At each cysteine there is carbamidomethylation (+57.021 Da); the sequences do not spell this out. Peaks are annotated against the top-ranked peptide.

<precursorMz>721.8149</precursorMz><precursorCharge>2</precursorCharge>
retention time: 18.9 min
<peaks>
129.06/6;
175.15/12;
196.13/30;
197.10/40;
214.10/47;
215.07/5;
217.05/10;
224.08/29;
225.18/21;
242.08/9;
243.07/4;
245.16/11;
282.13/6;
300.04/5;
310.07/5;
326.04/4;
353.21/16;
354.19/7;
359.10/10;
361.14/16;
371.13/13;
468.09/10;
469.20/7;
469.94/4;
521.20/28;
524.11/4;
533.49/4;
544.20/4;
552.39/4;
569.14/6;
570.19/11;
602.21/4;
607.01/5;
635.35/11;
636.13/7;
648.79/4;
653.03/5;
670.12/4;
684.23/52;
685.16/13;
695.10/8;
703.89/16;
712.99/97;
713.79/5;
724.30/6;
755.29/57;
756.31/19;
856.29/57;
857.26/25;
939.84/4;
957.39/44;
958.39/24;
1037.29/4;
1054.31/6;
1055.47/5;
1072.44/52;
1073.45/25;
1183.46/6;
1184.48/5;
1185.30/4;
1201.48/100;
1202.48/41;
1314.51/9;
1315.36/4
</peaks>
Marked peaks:
| m/z | ion |
|---|---|
| 1201.48 | y10 |
| 712.99 | parent-18^2+ |
| 755.29 | y6 |
| 856.29 | y7 |
| 684.23 | y5 |
| 1072.44 | y9 |
| 214.10 | a2 |
| 957.39 | y8 |
| 1202.48 | y10 iso1 |
| 224.08 | b2-18 |
| 521.20 | y4 |
| 1073.45 | y9 iso1 |
| 857.26 | y7 iso1 |
| 958.39 | y8 iso1 |
| 756.31 | y6 iso1 |
| 361.14 | y3 |
| 353.21 | b3-18 |
| 685.16 | y5 iso1 |
| 371.13 | b3 |
| 175.15 | y1 |
| 570.19 | b5-17 |
| 468.09 | b4-18 |
| 242.08 | b2 |
| 1314.51 | y11 |
| 1054.31 | y9-18 |
| 1183.46 | y10-18 |
| 569.14 | b5-18 |
| 1315.36 | y11 iso1 |
| 648.79 | y11-18^2+ |
Best match: QLEDTTAYCGER [99%]
Modified residues: only the fixed ones
Molecular formula: C58H91N17O24S
Monoisotopic mass: 1441.6144 Da
Share of listed intensity explained: 75%
Bonds covered: 10 of 11
Protein: Myosin-binding protein C, slow-type (MYBPC1, Q00872)
Protein positions: 347-358
Stretches of unproven order: G10-E11

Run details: Sample from Homo sapiens. The sample: material: skeletal muscle biopsy; clinical group: healthy (no neuromuscular disorder); extract: whole tissue protein lysate, tryptic digest. Proteolysis: trypsin. Fragmentation was carried out by HCD, with Orbitrap Fusion Lumos as the instrument. Fragment tolerance: 0.5 m/z.